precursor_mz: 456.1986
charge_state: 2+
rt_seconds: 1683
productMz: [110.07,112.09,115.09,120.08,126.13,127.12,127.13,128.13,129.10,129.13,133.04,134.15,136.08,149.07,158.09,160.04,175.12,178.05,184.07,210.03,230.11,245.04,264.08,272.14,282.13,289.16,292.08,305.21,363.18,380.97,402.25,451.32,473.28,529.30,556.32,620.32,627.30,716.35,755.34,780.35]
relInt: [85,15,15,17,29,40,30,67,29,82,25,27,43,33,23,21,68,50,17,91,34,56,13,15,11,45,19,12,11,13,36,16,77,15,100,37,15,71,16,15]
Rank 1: MC[Carbamidomethyl]M[Oxidation]ALGGR (prob. 0.99)
Modified residues: carbamidomethylation on C2 and oxidation on M3 | Molecular formula: C34H62N12O11S3 | Calculated monoisotopic mass: 910.3823 Da | Mass error: +0.4 ppm | Backbone bonds with an ion: 6 of 7 | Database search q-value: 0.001 | Taxon: Mus musculus | Order taken from the database: none
Fragment matches: 175.12 = y1, 289.16 = y3, 402.25 = y4, 473.28 = y5, 620.32 = y6, 780.35 = y7, 292.08 = b2, 158.09 = y1-17, 272.14 = y3-17, 556.32 = y6-64, 716.35 = y7-64, 264.08 = a2, 112.09 = imm R-17, 133.04 = imm C(cam)

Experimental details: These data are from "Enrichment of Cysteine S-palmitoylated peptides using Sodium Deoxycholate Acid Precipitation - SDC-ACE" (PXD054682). Organisms in this study: Acyrthosiphon pisum and Mus musculus. Experimental condition: material: tissue membrane protein fraction (pooled TMT mix of six tissues); tmt channels: kidney, heart, brain, liver, brown adipose tissue, white adipose tissue (2 replicates each), tissue mixture; extract: SDC-ACE enriched de-palmitoylated peptides; method: TMTpro labelling, high pH RP fractionation, Orbitrap Exploris 480, HCD; fraction: high pH fraction 02. The digest was prepared with trypsin. Note that fragmentation was by HCD.